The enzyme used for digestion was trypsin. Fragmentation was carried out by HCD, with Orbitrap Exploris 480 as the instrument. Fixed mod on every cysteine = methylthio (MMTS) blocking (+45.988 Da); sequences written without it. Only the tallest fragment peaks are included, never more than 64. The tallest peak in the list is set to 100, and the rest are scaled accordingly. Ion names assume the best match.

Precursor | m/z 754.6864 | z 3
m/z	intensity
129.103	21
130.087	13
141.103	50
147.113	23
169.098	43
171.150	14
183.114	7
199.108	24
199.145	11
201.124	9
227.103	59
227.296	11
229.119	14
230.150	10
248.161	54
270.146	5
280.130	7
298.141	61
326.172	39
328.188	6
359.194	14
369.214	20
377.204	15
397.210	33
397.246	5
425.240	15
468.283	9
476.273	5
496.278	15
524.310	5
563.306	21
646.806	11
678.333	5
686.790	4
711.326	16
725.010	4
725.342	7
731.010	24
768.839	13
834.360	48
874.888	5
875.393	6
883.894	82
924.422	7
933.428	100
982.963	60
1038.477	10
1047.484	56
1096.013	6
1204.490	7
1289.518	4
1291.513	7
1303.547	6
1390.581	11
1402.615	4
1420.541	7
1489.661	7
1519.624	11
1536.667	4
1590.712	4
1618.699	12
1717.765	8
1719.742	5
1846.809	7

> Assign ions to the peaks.
129.103 is y1-H2O, 130.087 is y1-NH3, 141.103 is a2, 147.113 is y1, 169.098 is b2, 171.150 is int(VV-CO), 199.108 is int(PE-CO), 199.145 is int(VV), 201.124 is int(EV-CO), 227.103 is int(PE), 229.119 is int(EV), 230.150 is y2-H2O, 248.161 is y2, 270.146 is a3, 280.130 is b3-H2O, 298.141 is b3, 326.172 is int(PEV), 328.188 is int(EVV), 359.194 is y3-H2O, 369.214 is a4, 377.204 is y3, 397.210 is b4, 425.240 is int(PEVV), 468.283 is a5, 476.273 is y4, 496.278 is b5, 524.310 is int(PEVVV), 563.306 is y5, 646.806 is y11^2, 678.333 is y6, 711.326 is y12^2, 731.010 is y19^3, 768.839 is y13^2, 834.360 is y14^2, 874.888 is y15-H2O^2, 875.393 is y15-H2O^2 13C, 883.894 is y15^2, 924.422 is y16-H2O^2, 933.428 is y16^2, 982.963 is y17^2, 1038.477 is y18-H2O^2, 1047.484 is y18^2, 1096.013 is y19^2, 1536.667 is y13

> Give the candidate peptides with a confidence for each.
APEVVVMDEAREEEDSVETK
Certainty: firm, 99%
Competing matches: none close